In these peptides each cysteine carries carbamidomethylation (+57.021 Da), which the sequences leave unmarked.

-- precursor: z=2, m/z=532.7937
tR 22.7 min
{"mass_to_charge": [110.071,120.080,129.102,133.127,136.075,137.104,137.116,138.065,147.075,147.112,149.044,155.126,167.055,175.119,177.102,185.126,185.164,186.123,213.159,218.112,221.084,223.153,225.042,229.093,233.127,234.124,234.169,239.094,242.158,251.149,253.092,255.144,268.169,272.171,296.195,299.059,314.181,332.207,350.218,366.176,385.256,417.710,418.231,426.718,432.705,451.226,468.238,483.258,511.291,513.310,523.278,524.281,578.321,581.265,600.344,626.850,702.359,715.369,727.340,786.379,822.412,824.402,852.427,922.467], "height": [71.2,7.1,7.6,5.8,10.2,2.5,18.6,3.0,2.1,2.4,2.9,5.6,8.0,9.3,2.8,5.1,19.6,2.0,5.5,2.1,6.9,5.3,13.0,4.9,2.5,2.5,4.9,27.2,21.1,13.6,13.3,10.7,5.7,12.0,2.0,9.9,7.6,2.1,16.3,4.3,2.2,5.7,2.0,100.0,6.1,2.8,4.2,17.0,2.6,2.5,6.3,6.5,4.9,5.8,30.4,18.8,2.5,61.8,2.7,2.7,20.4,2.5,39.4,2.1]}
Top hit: VLHDSQIPR (99%)
Modifications: none | Elemental formula: C46H77N15O14 | Share of listed intensity explained: 62% | Cleavages seen: 8 of 8 | From protein: Zinc finger protein 76 (ZNF76, P36508) | Protein's organism: Homo sapiens | Measured neutral mass: 1063.573 Da
Matched peaks:
175.119 y1+
272.171 y2+
385.256 y3+
513.310 y4+
600.344 y5+
715.369 y6+
852.427 y7+
426.718 y7++
483.258 y8++
213.159 b2+
350.218 b3+
233.127 b4++
255.144 y2-NH3+
417.710 y7-H2O++
332.207 b3-H2O+
185.164 a2+
524.281 p-NH3++
223.153 internal-LH-CO
251.149 internal-LH
253.092 internal-HD
366.176 internal-LHD
110.071 imm H

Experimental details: Taxonomy: Homo sapiens. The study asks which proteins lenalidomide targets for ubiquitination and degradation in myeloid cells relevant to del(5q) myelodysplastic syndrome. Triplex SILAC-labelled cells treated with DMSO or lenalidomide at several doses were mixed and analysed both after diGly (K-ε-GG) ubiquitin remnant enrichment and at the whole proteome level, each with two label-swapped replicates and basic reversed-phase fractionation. Sample conditions: extract: whole proteome; method: triplex SILAC (light/medium/heavy), basic reversed-phase fractionation, Q Exactive; silac mix: light lenalidomide 1 uM, medium lenalidomide 10 uM, heavy DMSO; fraction: 21. Enzymatic digestion was performed using trypsin. Tandem mass spectra were obtained by HCD.